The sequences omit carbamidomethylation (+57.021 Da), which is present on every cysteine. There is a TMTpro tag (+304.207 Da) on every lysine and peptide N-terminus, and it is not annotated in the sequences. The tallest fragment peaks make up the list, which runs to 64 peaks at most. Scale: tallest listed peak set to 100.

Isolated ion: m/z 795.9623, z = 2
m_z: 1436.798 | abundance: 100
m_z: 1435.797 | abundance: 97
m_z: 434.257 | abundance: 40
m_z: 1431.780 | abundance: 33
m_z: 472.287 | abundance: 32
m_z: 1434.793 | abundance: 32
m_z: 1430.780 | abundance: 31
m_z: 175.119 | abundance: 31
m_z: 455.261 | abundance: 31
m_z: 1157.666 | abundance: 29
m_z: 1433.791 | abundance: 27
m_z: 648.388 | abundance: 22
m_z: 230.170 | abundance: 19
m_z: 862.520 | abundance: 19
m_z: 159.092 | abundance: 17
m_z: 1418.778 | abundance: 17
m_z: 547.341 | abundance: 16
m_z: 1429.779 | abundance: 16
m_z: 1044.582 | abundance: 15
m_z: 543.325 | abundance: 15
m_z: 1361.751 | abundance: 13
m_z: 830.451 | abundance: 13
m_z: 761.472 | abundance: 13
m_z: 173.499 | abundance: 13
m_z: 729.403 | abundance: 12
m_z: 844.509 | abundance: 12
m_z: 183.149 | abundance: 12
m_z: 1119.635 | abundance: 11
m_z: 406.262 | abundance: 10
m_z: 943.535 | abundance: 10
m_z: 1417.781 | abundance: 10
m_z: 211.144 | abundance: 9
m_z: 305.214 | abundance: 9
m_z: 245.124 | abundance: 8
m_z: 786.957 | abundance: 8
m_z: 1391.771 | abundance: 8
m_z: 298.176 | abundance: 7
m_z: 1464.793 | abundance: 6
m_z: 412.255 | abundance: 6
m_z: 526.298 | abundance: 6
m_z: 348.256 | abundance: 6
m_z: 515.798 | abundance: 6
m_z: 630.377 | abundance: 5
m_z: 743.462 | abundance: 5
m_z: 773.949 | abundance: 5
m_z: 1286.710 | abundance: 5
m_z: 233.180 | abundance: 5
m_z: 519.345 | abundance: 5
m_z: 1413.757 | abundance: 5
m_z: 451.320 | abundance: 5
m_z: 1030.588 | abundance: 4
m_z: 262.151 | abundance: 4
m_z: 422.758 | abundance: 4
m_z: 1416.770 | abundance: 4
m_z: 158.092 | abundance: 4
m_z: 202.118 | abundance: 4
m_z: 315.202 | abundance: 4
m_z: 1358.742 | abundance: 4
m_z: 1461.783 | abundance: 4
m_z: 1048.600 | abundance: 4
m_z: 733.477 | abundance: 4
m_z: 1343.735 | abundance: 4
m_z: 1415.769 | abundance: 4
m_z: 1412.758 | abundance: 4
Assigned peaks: 175.12 = y1; 262.15 = y2; 472.29 = y4; 543.33 = y5; 729.40 = y6; 830.45 = y7; 943.54 = y8; 1044.58 = y9; 1157.67 = y10; 434.26 = b1; 547.34 = b2; 648.39 = b3; 761.47 = b4; 862.52 = b5; 1048.60 = b6; 1119.64 = b7; 158.09 = y1-NH3; 245.12 = y2-NH3; 455.26 = y4-NH3; 526.30 = y5-NH3; 630.38 = b3-H2O; 743.46 = b4-H2O; 844.51 = b5-H2O; 1030.59 = b6-H2O; 406.26 = a1; 519.35 = a2; 733.48 = a4; 786.96 = parent-H2O++; 183.15 = PL-CO internal; 211.14 = PL internal; 298.18 = PLS internal; 159.09 = immonium W; 305.21 = whole tag
Possible identities:
1. ELTITWAPLSR - 99%
Mods: only the fixed ones
Molecular formula: C67[13C]7H120N16[15N]2O20
Mass error: -0.1 ppm
Share of listed intensity explained: 47%
Cleavages seen: 9 of 10
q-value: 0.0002
Species: Rattus norvegicus

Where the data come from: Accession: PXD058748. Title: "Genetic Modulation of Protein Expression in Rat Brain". Organism: Rattus norvegicus. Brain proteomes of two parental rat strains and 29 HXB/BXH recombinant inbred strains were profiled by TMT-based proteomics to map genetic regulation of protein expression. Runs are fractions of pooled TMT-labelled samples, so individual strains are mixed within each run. Sample conditions: material: whole brain. Protease for the digest: trypsin. Acquisition details: instrument Orbitrap Fusion, fragmentation HCD.